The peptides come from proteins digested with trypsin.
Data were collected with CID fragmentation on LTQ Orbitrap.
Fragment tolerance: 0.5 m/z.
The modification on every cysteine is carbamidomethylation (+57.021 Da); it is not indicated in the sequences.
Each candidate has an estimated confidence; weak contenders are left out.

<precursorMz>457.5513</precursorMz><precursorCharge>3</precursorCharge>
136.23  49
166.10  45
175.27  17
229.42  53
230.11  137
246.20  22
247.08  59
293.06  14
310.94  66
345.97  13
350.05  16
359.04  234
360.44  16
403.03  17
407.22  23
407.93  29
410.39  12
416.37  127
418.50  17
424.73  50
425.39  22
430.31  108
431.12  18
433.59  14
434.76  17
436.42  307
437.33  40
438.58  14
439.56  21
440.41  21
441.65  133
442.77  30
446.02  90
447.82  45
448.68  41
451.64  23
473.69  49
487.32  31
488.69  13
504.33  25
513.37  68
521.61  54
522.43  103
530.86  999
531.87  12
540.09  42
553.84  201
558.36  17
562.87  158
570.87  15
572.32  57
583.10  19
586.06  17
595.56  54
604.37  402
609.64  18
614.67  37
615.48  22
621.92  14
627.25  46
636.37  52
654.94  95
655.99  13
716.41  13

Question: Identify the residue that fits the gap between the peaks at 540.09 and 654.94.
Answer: A residue mass of 115.03, that of aspartate (D), matches the observed gap of 114.85.

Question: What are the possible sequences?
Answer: YM[Oxidation]NDDTQKLAR 99%

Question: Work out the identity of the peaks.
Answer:
b2: 310.94
y3: 359.04
y7^2+: 416.37
y8^2+: 473.69
y4: 487.32
y9^2+: 530.86
b4: 540.09
b9^2+: 562.87
y10^2+: 604.37
b5: 654.94
b5 M+1: 655.99